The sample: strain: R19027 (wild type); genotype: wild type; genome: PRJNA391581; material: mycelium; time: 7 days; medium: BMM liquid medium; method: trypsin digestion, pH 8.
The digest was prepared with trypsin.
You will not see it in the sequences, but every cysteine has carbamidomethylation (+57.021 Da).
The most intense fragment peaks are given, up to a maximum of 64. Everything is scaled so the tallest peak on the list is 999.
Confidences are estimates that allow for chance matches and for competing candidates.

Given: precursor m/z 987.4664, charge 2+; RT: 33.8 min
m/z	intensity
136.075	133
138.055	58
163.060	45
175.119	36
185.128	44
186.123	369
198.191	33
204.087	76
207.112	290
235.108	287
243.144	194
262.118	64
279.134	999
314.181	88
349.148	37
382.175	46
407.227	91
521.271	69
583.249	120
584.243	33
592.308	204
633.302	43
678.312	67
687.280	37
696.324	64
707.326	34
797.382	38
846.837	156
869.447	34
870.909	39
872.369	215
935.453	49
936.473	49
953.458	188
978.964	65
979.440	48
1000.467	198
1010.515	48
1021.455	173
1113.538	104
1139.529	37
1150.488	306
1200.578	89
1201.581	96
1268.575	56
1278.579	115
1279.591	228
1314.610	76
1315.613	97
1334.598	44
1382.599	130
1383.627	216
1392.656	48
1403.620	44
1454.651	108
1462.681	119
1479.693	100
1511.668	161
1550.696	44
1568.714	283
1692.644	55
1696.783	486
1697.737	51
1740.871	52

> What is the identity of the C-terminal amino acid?
Y, that is, tyrosine.

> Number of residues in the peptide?
It has 18 residues.

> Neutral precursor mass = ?
First m/z − 1.00728, then × 2: 1972.918 Da.

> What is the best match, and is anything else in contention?
AYFNSLKEGQEDAGGKPY - 0.99

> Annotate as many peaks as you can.
y(2) at 279.134 | y(3) at 407.227 | y(5) at 521.271 | y(6) at 592.308 | y(7) at 707.326 | y(10) at 1021.455 | y(11) at 1150.488 | y(12) at 1278.579 | b(2) at 235.108 | b(3) at 382.175 | b(5) at 583.249 | b(6) at 696.324 | b(8) at 953.458 | b(12) at 1382.599 | b(6)-H2O at 678.312 | b(8)-H2O at 935.453 | b(15)-NH3 at 1550.696 | a(2) at 207.112 | parent-NH3^2+ at 978.964 | int GK at 186.123 | int GGK at 243.144 | int FN at 262.118 | int AGGK at 314.181 | int FNS at 349.148 | immonium Y at 136.075

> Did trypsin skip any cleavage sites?
Yes; the enzyme missed 1, after K7.

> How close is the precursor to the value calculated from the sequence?
The theoretical value, m/z 987.4656, yields a relative error of +0.8 ppm.